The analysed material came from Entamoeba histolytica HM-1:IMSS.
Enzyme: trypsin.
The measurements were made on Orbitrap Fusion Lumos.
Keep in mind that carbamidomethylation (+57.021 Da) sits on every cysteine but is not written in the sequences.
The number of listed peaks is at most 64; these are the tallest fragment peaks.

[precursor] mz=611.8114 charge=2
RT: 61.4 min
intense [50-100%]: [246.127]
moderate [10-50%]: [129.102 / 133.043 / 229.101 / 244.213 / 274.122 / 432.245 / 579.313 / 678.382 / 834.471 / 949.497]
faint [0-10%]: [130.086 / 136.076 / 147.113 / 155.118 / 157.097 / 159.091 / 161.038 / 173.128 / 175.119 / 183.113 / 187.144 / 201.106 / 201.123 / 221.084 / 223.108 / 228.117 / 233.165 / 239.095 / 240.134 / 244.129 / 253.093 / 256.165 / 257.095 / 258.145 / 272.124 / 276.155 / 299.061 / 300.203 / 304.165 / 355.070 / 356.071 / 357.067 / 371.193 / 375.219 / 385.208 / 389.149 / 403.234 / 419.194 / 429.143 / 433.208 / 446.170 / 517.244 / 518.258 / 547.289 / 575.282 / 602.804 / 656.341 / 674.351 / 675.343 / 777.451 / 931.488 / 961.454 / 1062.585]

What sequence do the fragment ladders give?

Since the precursor at m/z 611.8114 has charge 2+, its neutral mass is 1221.608 Da.

y series, C-terminal residue first, counted from water plus a proton (19.018):
y1 147.113: +128.095 = K
y2 276.155: +129.042 = E
y3 375.219: +99.064 = V
y4 432.245: +57.026 = G
y5 579.313: +147.068 = F
y6 678.382: +99.069 = V
y7 777.451: +99.069 = V
y8 834.471: +57.020 = G
y9 949.497: +115.026 = D
y10 1062.585: +113.088 = L/I
Gap from the last y ion to MH+: 160.03 = C(+57.02)

b series, reading in from the N-terminus, initial value a proton (1.007):
b2 274.122: +273.115 = perhaps C(+57.02) + L/I, or S + W (order unknown)
b3 389.149: +115.027 = D
b4 446.170: +57.021 = G

Peptide: CIDGVVFGVEK | calculated mass: 1221.606 Da. The ladders do not distinguish L from I.

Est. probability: 0.99
Annotated peaks: 147.113 (y1 +K), 276.155 (y2 +E), 375.219 (y3 +V), 432.245 (y4 +G), 579.313 (y5 +F), 678.382 (y6 +V), 777.451 (y7 +V), 834.471 (y8 +G), 949.497 (y9 +D), 1062.585 (y10 +I), 274.122 (b2 +CI), 389.149 (b3 +D), 446.170 (b4 +G), 129.102 (y1-H2O), 130.086 (y1-NH3), 258.145 (y2-H2O), 931.488 (y9-H2O), 133.043 (a1), 246.127 (a2), 602.804 (parent-H2O++), 157.097 (internal-GV), 256.165 (internal-GVV), 272.124 (internal-DGV), 304.165 (internal-VFG), 371.193 (internal-DGVV), 385.208 (internal-IDGV), 403.234 (internal-GVVF), 433.208 (internal-FGVE)